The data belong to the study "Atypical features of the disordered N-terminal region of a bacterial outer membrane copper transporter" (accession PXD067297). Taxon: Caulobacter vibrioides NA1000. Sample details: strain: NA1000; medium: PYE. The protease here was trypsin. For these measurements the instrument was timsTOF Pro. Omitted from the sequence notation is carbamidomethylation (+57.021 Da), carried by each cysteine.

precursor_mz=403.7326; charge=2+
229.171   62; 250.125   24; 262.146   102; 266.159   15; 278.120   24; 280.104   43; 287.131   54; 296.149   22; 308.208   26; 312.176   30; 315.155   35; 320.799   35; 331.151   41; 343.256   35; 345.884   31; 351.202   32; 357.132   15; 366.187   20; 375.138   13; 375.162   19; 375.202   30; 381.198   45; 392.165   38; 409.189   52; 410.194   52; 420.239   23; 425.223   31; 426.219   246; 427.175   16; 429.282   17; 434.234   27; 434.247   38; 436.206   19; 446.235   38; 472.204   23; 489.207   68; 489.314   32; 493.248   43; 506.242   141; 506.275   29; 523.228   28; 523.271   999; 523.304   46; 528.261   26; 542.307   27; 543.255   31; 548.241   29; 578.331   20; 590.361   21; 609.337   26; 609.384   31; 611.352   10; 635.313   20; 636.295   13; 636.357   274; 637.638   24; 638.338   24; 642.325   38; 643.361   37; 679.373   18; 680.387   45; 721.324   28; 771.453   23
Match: GLLPNHR (95%)
Modified residues: none | Calculated monoisotopic mass: 805.4559 Da | Precursor error: -6.5 ppm | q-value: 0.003 | Protein: OAR protein (CCNA_00974, A0A0H3C6X0) | Position in protein: 886-892 | Protein's organism: Caulobacter vibrioides | Order not fixed by the main ion series: G1-L2, H6-R7
Peak assignments: 312.176 y2, 426.219 y3, 523.271 y4, 636.357 y5, 409.189 y3-NH3, 506.242 y4-NH3